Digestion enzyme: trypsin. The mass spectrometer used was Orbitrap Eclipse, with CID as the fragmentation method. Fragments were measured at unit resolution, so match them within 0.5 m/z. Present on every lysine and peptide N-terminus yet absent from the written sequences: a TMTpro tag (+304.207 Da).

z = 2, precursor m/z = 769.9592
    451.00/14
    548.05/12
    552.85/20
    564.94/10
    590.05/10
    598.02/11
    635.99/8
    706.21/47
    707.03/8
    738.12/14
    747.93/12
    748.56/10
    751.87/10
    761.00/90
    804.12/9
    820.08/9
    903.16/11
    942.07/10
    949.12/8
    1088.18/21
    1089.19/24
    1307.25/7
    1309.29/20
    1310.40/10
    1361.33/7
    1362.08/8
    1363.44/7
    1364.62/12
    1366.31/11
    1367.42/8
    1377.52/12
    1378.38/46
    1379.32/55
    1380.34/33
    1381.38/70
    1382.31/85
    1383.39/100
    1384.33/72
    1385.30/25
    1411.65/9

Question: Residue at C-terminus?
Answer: K = lysine.

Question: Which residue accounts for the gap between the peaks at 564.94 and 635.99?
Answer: Difference 71.05, in line with alanine (A) (residue mass 71.04).

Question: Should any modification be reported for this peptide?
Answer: The answer is no.

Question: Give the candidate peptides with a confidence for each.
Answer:
1. EREIAANK, 99%

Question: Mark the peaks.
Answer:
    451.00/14 [y1]
    548.05/12 [y2-17]
    552.85/20 [n/a]
    564.94/10 [y2]
    590.05/10 [b2]
    598.02/11 [n/a]
    635.99/8 [y3]
    706.21/47 [n/a]
    707.03/8 [n/a]
    738.12/14 [n/a]
    747.93/12 [n/a]
    748.56/10 [n/a]
    751.87/10 [n/a]
    761.00/90 [prec-18^2]
    804.12/9 [n/a]
    820.08/9 [y5]
    903.16/11 [b5]
    942.07/10 [n/a]
    949.12/8 [y6]
    1088.18/21 [b7]
    1089.19/24 [n/a]
    1307.25/7 [n/a]
    1309.29/20 [n/a]
    1310.40/10 [n/a]
    1361.33/7 [n/a]
    1362.08/8 [n/a]
    1363.44/7 [n/a]
    1364.62/12 [n/a]
    1366.31/11 [n/a]
    1367.42/8 [n/a]
    1377.52/12 [n/a]
    1378.38/46 [n/a]
    1379.32/55 [n/a]
    1380.34/33 [n/a]
    1381.38/70 [n/a]
    1382.31/85 [n/a]
    1383.39/100 [n/a]
    1384.33/72 [n/a]
    1385.30/25 [n/a]
    1411.65/9 [n/a]